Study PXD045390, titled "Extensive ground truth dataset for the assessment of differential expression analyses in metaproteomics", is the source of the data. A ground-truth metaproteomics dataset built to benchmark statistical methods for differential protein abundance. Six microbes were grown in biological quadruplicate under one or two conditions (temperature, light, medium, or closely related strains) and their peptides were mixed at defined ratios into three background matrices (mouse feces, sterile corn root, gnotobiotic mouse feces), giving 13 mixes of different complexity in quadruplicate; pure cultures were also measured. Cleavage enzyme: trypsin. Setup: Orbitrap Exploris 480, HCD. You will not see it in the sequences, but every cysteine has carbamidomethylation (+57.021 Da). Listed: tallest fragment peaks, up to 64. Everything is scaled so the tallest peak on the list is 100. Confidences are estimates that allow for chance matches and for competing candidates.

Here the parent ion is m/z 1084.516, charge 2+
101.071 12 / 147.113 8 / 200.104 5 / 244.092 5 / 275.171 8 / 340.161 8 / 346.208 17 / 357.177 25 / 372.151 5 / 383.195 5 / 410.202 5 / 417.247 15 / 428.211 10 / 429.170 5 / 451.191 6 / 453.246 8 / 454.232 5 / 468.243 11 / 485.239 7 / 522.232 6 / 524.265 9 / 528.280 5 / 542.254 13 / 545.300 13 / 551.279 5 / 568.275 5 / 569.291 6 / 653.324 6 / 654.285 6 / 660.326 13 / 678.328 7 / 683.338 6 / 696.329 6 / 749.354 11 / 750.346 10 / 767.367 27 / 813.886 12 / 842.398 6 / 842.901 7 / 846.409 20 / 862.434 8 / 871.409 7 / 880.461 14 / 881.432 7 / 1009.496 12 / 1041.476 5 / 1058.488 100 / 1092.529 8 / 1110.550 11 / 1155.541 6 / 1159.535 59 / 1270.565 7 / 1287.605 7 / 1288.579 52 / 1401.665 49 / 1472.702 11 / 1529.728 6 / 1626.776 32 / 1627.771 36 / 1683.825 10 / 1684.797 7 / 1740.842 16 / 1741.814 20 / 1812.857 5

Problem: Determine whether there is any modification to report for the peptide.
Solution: Nope.

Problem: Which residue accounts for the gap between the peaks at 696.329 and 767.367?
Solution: Between the peaks lies a gap of 71.038, matching alanine (A), for which the residue mass is 71.037.

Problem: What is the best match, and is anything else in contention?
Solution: IDQAGGPGALETPDWDQAAQK
Match confidence: 99%

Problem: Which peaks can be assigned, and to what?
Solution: 101.07 Imm-Q, 147.11 y1+, 200.10 internal QA, 244.09 internal DQ, 275.17 y2+, 346.21 y3+, 357.18 b3+, 372.15 internal DQAG, 410.20 b4-H2O+, 417.25 y4+, 428.21 b4+, 468.24 internal PGALE, 485.24 b5+, 528.28 y5-NH3+, 542.25 b6+, 545.30 y5+, 569.29 internal PGALET, 660.33 y6+, 678.33 b8-H2O+, 696.33 b8+, 749.35 b9-H2O+, 750.35 b9-NH3+, 767.37 b9+, 813.89 y15++, 842.40 y16++, 842.90 y16++ M+1, 846.41 y7+, 862.43 b10-H2O+, 880.46 b10+, 1009.50 b11+, 1041.48 y9-NH3+, 1058.49 y9+, 1092.53 b12-H2O+, 1110.55 b12+, 1159.54 y10+, 1270.57 y11-H2O+, 1288.58 y11+, 1401.67 y12+, 1472.70 y13+, 1529.73 y14+, 1626.78 y15+, 1627.77 y15+ M+1, 1740.84 y17+

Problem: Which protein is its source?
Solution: Conserved hypothetical exported protein (pRL70182, Q1M9L4, Rhizobium johnstonii), residues 162 to 182.

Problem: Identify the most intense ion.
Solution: It is y9+ at m/z 1058.488: the last 9 residues (PDWDQAAQK), charge 1+.